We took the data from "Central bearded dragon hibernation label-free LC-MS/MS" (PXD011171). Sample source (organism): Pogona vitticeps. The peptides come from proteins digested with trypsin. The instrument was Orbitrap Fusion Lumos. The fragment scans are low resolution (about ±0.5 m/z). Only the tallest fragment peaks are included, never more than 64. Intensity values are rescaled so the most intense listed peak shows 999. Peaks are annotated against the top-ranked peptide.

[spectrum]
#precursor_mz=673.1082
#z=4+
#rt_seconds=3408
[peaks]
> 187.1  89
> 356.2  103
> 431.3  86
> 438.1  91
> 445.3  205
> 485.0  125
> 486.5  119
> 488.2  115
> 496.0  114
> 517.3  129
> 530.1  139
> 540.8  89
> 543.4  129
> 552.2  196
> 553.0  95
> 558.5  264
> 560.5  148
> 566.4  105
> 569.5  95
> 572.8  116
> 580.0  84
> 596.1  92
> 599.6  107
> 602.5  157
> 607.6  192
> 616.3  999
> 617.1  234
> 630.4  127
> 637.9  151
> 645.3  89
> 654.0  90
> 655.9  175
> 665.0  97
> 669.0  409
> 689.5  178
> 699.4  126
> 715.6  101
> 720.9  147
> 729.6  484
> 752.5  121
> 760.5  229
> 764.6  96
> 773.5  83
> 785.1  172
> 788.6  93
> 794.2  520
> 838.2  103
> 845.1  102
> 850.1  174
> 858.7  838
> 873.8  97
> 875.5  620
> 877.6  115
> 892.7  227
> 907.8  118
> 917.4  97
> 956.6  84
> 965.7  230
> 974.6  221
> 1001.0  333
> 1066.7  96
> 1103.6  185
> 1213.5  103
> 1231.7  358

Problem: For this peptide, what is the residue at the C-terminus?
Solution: Lysine, written K.

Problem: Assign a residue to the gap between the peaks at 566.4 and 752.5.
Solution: Measured gap 186.1 versus residue mass 186.1: a match to tryptophan (W).

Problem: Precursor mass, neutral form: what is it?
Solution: Result 2688.404 Da; calc: (m/z − 1.00728) × 4.

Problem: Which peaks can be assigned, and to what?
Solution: 445.3 = y4 | 558.5 = y5 | 689.5 = y6 | 760.5 = y7 | 875.5 = y8 | 974.6 = y9 | 617.1 = y11++ | 566.4 = b5 | 752.5 = b6 | 496.0 = b8++ | 1231.7 = b10 | 616.3 = b10++ | 665.0 = b11++ | 729.6 = b12++ | 858.7 = b14++ | 965.7 = b16++ | 1001.0 = b17++ | 1066.7 = b18++ | 655.9 = b11-H2O++ | 785.1 = b13-H2O++ or y14-H2O++ | 794.2 = y14++ or b13++ | 956.6 = b16-H2O++ or y9-H2O | 1103.6 = y10 or b9 | 669.0 = prec-H2O++++

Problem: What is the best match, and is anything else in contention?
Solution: RPIAQWHTLQPEEEVDAMLAVKK
Assignment confidence: 99%
Competing matches: nothing close

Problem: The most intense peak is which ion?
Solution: m/z 616.3 corresponds to b10++, i.e. the first 10 residues (RPIAQWHTLQ), charge 2+.